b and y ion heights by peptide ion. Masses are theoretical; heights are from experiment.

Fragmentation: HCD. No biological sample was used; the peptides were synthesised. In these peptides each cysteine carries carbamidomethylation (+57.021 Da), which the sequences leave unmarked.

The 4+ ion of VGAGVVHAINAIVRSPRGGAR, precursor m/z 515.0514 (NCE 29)
<pre>
mz:157.097 ab:8 (b(2))
mz:175.119 ab:3 (y(1))
mz:205.122 ab:1 (y(6)+++)
mz:228.134 ab:3 (b(3))
mz:285.156 ab:6 (b(4))
mz:350.696 ab:1 (y(7)++)
mz:384.224 ab:5 (b(5))
mz:418.578 ab:1 (y(12)+++)
mz:456.272 ab:2 (y(13)+++)
mz:479.951 ab:7 (y(14)+++)
mz:483.293 ab:1 (b(6))
mz:514.635 ab:2 (b(16)+++)
mz:516.300 ab:1 (y(5))
mz:525.638 ab:29 (y(15)+++)
mz:558.661 ab:42 (y(16)+++)
mz:570.341 ab:1 (y(11)++)
mz:591.683 ab:8 (y(17)+++)
mz:610.690 ab:28 (y(18)+++)
mz:620.352 ab:1 (b(7))
mz:627.363 ab:1 (y(12)++)
mz:634.370 ab:32 (y(19)+++)
mz:653.377 ab:100 (y(20)+++)
mz:683.905 ab:1 (y(13)++)
mz:691.389 ab:1 (b(8))
mz:719.423 ab:2 (y(14)++)
mz:787.953 ab:2 (y(15)++)
mz:837.487 ab:1 (y(16)++)
</pre>

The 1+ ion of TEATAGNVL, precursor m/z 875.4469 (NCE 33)
<pre>
mz:231.098 ab:100 (b(2))
mz:231.170 ab:13 (y(2))
mz:302.135 ab:91 (b(3))
mz:345.213 ab:3 (y(3))
mz:403.182 ab:56 (b(4))
mz:473.272 ab:7 (y(5))
mz:474.219 ab:32 (b(5))
mz:531.241 ab:24 (b(6))
mz:645.284 ab:48 (b(7))
mz:744.352 ab:72 (b(8))
</pre>

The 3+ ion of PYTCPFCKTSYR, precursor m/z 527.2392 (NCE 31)
<pre>
mz:175.119 ab:19 (y(1))
mz:261.123 ab:26 (b(2))
mz:327.682 ab:2 (y(5)++)
mz:338.182 ab:5 (y(2))
mz:362.171 ab:6 (b(3))
mz:407.697 ab:6 (y(6)++)
mz:425.214 ab:17 (y(3))
mz:481.232 ab:8 (y(7)++)
mz:522.202 ab:22 (b(4))
mz:526.262 ab:61 (y(4))
mz:529.758 ab:100 (y(8)++)
mz:609.773 ab:53 (y(9)++)
mz:619.254 ab:6 (b(5))
mz:654.357 ab:39 (y(5))
mz:660.297 ab:89 (y(10)++)
mz:741.829 ab:90 (y(11)++)
mz:766.323 ab:4 (b(6))
mz:814.388 ab:37 (y(6))
mz:961.456 ab:12 (y(7))
mz:1058.509 ab:78 (y(8))
mz:1218.539 ab:8 (y(9))
</pre>

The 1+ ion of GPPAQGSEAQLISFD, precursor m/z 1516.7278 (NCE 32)
<pre>
mz:155.081 ab:29 (b(2))
mz:252.134 ab:18 (b(3))
mz:323.171 ab:44 (b(4))
mz:451.230 ab:100 (b(5))
mz:595.283 ab:21 (b(7))
mz:724.326 ab:24 (b(8))
mz:795.363 ab:35 (b(9))
mz:923.422 ab:45 (b(10))
mz:1036.506 ab:43 (b(11))
</pre>

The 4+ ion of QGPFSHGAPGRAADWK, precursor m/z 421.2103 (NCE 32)
<pre>
mz:147.113 ab:45 (y(1))
mz:186.087 ab:5 (b(2))
mz:333.192 ab:100 (y(2))
mz:389.200 ab:28 (y(11)+++)
mz:412.207 ab:10 (b(13)+++)
mz:418.211 ab:15 (y(12)+++)
mz:450.738 ab:29 (y(8)++)
mz:467.234 ab:12 (y(13)+++)
mz:514.767 ab:25 (y(10)++)
mz:519.256 ab:7 (y(4))
mz:583.297 ab:29 (y(11)++)
mz:626.813 ab:9 (y(12)++)
mz:700.347 ab:5 (y(13)++)
mz:900.469 ab:19 (y(8))
mz:971.506 ab:4 (y(9))
mz:1028.527 ab:8 (y(10))
</pre>

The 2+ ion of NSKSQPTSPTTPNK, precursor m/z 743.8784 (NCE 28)
<pre>
mz:147.113 ab:2 (y(1))
mz:202.082 ab:1 (b(2))
mz:261.156 ab:1 (y(2))
mz:330.177 ab:2 (b(3))
mz:358.208 ab:8 (y(3))
mz:417.209 ab:2 (b(4))
mz:459.256 ab:1 (y(4))
mz:545.268 ab:7 (b(5))
mz:642.321 ab:1 (b(6))
mz:643.341 ab:5 (y(12)++)
mz:657.357 ab:5 (y(6))
mz:686.857 ab:2 (y(13)++)
mz:743.368 ab:18 (b(7))
mz:744.389 ab:100 (y(7))
mz:830.400 ab:3 (b(8))
mz:845.436 ab:1 (y(8))
mz:942.489 ab:17 (y(9))
mz:1070.548 ab:2 (y(10))
mz:1129.548 ab:4 (b(11))
mz:1157.580 ab:8 (y(11))
</pre>

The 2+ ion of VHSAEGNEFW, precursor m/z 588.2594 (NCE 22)
<pre>
mz:205.097 ab:81 (y(1))
mz:237.135 ab:2 (b(2))
mz:324.167 ab:1 (b(3))
mz:348.159 ab:2 (b(7)++)
mz:352.166 ab:28 (y(2))
mz:395.204 ab:2 (b(4))
mz:412.680 ab:15 (b(8)++)
mz:481.208 ab:1 (y(3))
mz:524.246 ab:5 (b(5))
mz:581.268 ab:2 (b(6))
mz:652.273 ab:1 (y(5))
mz:695.311 ab:8 (b(7))
mz:781.315 ab:1 (y(6))
mz:824.353 ab:68 (b(8))
mz:939.384 ab:1 (y(8))
mz:971.422 ab:100 (b(9))
</pre>

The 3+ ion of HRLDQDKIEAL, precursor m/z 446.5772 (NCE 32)
<pre>
mz:132.102 ab:100 (y(1))
mz:147.587 ab:10 (b(2)++)
mz:203.139 ab:44 (y(2))
mz:204.129 ab:2 (b(3)++)
mz:261.643 ab:78 (b(4)++)
mz:294.167 ab:19 (b(2))
mz:325.672 ab:9 (b(5)++)
mz:332.182 ab:2 (y(3))
mz:383.186 ab:72 (b(6)++)
mz:407.251 ab:8 (b(3))
mz:447.233 ab:91 (b(7)++)
mz:466.240 ab:4 (y(8)++)
mz:503.775 ab:55 (b(8)++)
mz:522.278 ab:51 (b(4))
mz:522.782 ab:3 (y(9)++)
mz:568.296 ab:55 (b(9)++)
mz:573.361 ab:2 (y(5))
mz:600.833 ab:5 (y(10)++)
mz:603.815 ab:37 (b(10)++)
mz:650.337 ab:18 (b(5))
mz:688.388 ab:3 (y(6))
mz:765.364 ab:86 (b(6))
mz:816.446 ab:2 (y(7))
mz:893.459 ab:25 (b(7))
</pre>

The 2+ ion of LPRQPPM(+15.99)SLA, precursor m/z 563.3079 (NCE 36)
<pre>
mz:203.139 ab:28 (y(2))
mz:211.144 ab:7 (b(2))
mz:290.171 ab:5 (y(3))
mz:296.682 ab:51 (b(5)++)
mz:345.208 ab:35 (b(6)++)
mz:367.245 ab:40 (b(3))
mz:418.726 ab:68 (b(7)++)
mz:462.242 ab:43 (b(8)++)
mz:495.304 ab:100 (b(4))
mz:506.766 ab:6 (y(9)++)
mz:518.784 ab:3 (b(9)++)
mz:534.259 ab:11 (y(5))
mz:592.357 ab:21 (b(5))
mz:631.312 ab:16 (y(6))
mz:689.409 ab:5 (b(6))
mz:836.445 ab:35 (b(7))
mz:915.472 ab:9 (y(8))
mz:923.477 ab:54 (b(8))
mz:1012.524 ab:16 (y(9))
</pre>

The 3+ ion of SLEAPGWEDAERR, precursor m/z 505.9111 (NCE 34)
<pre>
mz:166.114 ab:2 (y(2)++)
mz:175.119 ab:16 (y(1))
mz:201.123 ab:28 (b(2))
mz:266.154 ab:8 (y(4)++)
mz:323.667 ab:2 (y(5)++)
mz:330.166 ab:9 (b(3))
mz:331.220 ab:11 (y(2))
mz:388.188 ab:1 (y(6)++)
mz:401.203 ab:1 (b(4))
mz:460.263 ab:1 (y(3))
mz:481.228 ab:6 (y(7)++)
mz:509.739 ab:15 (y(8)++)
mz:531.300 ab:11 (y(4))
mz:558.265 ab:100 (y(9)++)
mz:593.784 ab:45 (y(10)++)
mz:646.327 ab:4 (y(5))
mz:658.305 ab:65 (y(11)++)
mz:714.847 ab:2 (y(12)++)
mz:775.369 ab:2 (y(6))
mz:961.449 ab:1 (y(7))
mz:1018.470 ab:2 (y(8))
mz:1115.523 ab:1 (y(9))
</pre>

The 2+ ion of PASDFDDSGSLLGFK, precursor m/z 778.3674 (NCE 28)
<pre>
mz:147.113 ab:18 (y(1))
mz:169.097 ab:100 (b(2))
mz:256.129 ab:41 (b(3))
mz:294.181 ab:14 (y(2))
mz:351.203 ab:61 (y(3))
mz:371.156 ab:63 (b(4))
mz:464.287 ab:25 (y(4))
mz:518.225 ab:16 (b(5))
mz:577.371 ab:8 (y(5))
mz:593.293 ab:2 (y(11)++)
mz:633.251 ab:21 (b(6))
mz:664.403 ab:6 (y(6))
mz:694.322 ab:2 (y(13)++)
mz:721.424 ab:16 (y(7))
mz:729.841 ab:2 (y(14)++)
mz:748.278 ab:15 (b(7))
mz:808.456 ab:30 (y(8))
mz:835.310 ab:2 (b(8))
mz:923.483 ab:29 (y(9))
mz:979.364 ab:4 (b(10))
mz:1038.510 ab:39 (y(10))
mz:1092.448 ab:5 (b(11))
mz:1185.579 ab:29 (y(11))
mz:1205.532 ab:5 (b(12))
mz:1300.606 ab:15 (y(12))
mz:1387.638 ab:51 (y(13))
mz:1458.675 ab:20 (y(14))
</pre>